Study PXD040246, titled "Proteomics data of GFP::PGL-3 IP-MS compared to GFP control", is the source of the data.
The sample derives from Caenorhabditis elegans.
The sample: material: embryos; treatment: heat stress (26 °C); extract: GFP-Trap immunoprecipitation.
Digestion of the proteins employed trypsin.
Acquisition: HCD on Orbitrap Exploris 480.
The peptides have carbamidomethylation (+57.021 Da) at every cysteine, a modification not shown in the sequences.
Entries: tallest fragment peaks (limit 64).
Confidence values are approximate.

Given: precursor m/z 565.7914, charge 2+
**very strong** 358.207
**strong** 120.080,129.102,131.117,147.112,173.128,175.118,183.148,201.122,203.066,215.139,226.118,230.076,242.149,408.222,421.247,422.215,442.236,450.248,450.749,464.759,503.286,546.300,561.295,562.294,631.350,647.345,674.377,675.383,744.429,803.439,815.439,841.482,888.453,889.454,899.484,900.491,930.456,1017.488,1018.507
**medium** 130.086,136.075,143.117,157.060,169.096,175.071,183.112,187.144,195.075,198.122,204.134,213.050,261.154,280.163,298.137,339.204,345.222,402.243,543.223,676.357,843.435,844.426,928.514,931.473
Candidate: SDSPLQTVQR
Certainty: near certain, 99%
Other possibilities: none
Mods: none
Chemical formula: C46H79N15O18
Calculated monoisotopic mass: 1129.5728 Da
Error: -4.0 ppm
Bonds covered: 7 of 9
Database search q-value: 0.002
Precursor neutral mass: 1129.568 Da
Order not fixed by the main ion series: S1-D2, V8-Q9
Peak identities:
175.118 y1
402.243 y3
503.286 y4
631.350 y5
744.429 y6
841.482 y7
421.247 y7++
928.514 y8
464.759 y8++
203.066 b2
175.071 a2